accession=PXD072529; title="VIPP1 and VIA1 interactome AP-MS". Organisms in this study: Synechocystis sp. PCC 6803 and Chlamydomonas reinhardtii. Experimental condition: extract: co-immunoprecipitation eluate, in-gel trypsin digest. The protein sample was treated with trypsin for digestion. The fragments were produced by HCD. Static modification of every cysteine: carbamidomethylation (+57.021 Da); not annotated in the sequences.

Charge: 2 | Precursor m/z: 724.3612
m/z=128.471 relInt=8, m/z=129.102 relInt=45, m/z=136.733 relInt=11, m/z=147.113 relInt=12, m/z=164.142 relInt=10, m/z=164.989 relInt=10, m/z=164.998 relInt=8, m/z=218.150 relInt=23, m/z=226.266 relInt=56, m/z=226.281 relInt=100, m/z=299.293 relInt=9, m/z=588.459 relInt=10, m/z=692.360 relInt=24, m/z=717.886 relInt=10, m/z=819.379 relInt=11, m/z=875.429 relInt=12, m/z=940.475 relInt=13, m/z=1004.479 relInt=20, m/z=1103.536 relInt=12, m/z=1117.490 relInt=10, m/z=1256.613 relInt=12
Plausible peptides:
  KSEVEYYAM(+15.99)LAK, high, 99%
Modified residues: oxidation on M9 | Elemental formula: C65H102N14O21S | Theoretical neutral mass: 1446.7065 Da | Precursor mass error: +1.0 ppm | Intensity explained: 40% | Bond coverage: 6 of 11 | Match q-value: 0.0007 | Protein: Ribosomal protein eL8/eL30/eS12/Gadd45 domain-containing protein (CHLRE_10g420750v5, A8ICT1) | Precursor neutral mass: 1446.708 Da | Order not shown by the fragments: K1-E3, Y6-M9
Peak labels: 147.113 = y1; 218.150 = y2; 875.429 = y7; 1004.479 = y8; 1103.536 = y9; 1117.490 = b9; 129.102 = y1-H2O; 940.475 = y8-CH4SO; 692.360 = p-CH4SO²⁺